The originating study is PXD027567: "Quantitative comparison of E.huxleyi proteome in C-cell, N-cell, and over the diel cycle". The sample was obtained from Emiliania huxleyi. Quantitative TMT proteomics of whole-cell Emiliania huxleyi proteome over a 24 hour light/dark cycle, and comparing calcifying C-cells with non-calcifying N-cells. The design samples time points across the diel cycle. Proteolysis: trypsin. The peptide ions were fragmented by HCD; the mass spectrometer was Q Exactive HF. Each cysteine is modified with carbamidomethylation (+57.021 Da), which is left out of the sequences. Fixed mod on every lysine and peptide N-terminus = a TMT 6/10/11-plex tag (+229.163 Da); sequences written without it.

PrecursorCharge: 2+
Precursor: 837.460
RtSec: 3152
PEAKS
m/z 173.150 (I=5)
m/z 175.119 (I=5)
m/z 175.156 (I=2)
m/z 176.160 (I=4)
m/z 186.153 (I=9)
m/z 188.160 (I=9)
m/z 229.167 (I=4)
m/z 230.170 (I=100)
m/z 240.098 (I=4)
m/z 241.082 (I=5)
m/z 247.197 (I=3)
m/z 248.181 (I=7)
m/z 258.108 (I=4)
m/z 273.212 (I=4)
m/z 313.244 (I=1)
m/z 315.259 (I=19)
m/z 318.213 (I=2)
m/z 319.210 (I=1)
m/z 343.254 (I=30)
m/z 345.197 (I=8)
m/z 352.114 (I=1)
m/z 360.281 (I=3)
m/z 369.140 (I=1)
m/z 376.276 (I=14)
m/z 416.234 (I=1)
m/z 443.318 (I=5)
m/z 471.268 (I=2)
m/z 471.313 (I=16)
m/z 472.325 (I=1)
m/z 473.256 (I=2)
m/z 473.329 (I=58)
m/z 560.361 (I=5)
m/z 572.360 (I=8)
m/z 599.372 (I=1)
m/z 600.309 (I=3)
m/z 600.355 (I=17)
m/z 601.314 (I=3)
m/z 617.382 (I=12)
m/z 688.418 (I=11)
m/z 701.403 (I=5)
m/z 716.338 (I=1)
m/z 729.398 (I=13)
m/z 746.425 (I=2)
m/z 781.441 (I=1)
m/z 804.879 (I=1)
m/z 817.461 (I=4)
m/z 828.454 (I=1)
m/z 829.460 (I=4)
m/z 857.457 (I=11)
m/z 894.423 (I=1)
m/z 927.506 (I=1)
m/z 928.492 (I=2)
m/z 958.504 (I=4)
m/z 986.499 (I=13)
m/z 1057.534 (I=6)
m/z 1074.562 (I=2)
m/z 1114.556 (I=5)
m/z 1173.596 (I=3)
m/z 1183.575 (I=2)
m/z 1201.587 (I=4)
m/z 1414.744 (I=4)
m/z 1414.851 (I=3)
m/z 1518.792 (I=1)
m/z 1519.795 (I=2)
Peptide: LQEEQEAGSPK
Assignment confidence: 99%
PTMs: only the fixed ones; Calculated mass: 1672.9038 Da; Bonds covered: 10 of 10; Protein match: T-complex protein 1 subunit zeta (EMIHUDRAFT_433378, R1G0U3); Protein positions: 466-476; Observed mass: 1672.905 Da; Stretches of unproven order: none
Annotated peaks:
- intact tag, 230.170
- y2, 473.329
- b1, 343.254
- a1, 315.259
- b3, 600.355
- b2, 471.313
- y1, 376.276
- b6, 986.499
- b4, 729.398
- y4, 617.382
- y5, 688.418
- b5, 857.457
- a3, 572.360
- b7, 1057.534
- y3, 560.361
- b8, 1114.556
- a4, 701.403
- a2, 443.318
- a5, 829.460
- b9, 1201.587
- y6, 817.461
- a6, 958.504
- internal QE-18, 240.098
- internal QE, 258.108
- a9, 1173.596
- b9-18, 1183.575
- y8, 1074.562
- y7-17, 928.492
- prec-18^2, 828.454
- y4-18, 599.372
- y7-18, 927.506